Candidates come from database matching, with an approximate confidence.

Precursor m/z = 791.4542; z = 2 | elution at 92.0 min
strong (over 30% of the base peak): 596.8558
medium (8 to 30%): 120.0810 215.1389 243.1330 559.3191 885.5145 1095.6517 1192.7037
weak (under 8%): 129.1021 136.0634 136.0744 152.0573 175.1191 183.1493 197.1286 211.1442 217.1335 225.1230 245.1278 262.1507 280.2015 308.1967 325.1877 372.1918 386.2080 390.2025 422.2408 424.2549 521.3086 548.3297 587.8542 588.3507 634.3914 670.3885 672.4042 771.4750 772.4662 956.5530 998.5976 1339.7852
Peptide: EIFPPINVLPSLSR - confident
Elemental formula: C74H120N18O20
Calculated monoisotopic mass: 1580.8926 Da
Precursor error: +0.8 ppm
Share of listed intensity explained: 92%
Bond coverage: 10 of 13
Organism: Ectocarpus siliculosus
Peak labels: {"120.0810": "immonium F", "175.1191": "y1+", "183.1493": "internal PI-CO", "211.1442": "internal PI", "215.1389": "a2+", "225.1230": "b2-H2O+", "243.1330": "b2+", "245.1278": "y2-NH3+", "262.1507": "y2+", "308.1967": "internal PPI", "325.1877": "internal PIN", "372.1918": "b3-H2O+", "390.2025": "b3+", "422.2408": "internal PPIN", "424.2549": "internal PINV", "521.3086": "internal PPINV", "548.3297": "y10++", "559.3191": "y5+", "587.8542": "y11-H2O++", "588.3507": "y11-H2O++ isotope", "596.8558": "y11++", "634.3914": "internal PPINVL", "670.3885": "y12++", "672.4042": "y6+", "771.4750": "y7+", "885.5145": "y8+", "998.5976": "y9+", "1095.6517": "y10+", "1192.7037": "y11+"}

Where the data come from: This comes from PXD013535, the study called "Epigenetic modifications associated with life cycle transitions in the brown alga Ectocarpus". The sample was obtained from Ectocarpus siliculosus. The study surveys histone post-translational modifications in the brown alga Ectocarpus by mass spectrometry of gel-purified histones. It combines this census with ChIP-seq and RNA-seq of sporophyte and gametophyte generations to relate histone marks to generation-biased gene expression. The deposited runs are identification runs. Protease for the digest: trypsin. The mass spectrometer used was Q Exactive HF-X, with HCD as the fragmentation method.